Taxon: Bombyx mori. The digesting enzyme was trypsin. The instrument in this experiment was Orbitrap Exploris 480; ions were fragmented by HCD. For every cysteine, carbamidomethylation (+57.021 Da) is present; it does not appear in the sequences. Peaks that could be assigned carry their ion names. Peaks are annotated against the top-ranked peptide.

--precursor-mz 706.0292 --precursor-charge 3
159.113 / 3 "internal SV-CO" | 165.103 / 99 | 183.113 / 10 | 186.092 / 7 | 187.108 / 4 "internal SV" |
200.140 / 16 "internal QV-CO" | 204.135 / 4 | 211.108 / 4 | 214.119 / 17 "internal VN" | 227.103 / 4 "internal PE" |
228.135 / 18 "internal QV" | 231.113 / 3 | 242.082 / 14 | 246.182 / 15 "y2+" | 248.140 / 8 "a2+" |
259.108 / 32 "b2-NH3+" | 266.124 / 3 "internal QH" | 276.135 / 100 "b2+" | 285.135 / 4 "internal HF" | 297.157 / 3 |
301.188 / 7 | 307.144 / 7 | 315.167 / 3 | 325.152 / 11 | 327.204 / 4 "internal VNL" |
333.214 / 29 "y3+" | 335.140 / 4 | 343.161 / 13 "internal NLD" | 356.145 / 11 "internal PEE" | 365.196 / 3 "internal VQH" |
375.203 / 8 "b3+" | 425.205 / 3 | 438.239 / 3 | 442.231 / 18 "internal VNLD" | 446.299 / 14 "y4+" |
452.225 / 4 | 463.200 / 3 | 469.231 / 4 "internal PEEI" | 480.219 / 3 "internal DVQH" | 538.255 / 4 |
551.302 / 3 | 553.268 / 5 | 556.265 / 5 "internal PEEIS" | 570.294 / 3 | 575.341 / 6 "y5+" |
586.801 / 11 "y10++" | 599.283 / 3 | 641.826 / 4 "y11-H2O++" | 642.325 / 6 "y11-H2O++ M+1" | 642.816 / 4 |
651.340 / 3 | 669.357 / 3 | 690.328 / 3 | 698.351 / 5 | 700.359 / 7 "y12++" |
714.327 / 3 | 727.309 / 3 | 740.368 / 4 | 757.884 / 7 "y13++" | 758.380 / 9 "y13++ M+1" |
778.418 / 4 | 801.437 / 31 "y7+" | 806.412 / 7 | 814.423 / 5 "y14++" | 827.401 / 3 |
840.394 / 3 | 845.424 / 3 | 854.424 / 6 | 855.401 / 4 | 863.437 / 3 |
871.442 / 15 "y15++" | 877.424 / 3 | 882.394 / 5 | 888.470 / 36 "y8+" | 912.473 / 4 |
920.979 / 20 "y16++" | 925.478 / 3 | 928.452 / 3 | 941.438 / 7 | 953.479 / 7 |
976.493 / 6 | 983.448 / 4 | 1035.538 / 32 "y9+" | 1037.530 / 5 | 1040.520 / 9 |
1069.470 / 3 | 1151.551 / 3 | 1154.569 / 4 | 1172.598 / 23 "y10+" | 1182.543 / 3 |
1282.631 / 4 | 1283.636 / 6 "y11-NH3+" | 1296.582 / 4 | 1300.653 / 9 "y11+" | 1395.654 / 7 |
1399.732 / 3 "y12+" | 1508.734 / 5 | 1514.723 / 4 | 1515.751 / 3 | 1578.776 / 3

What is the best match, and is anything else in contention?
FQVNLDVQHFSPEEISVK - 99%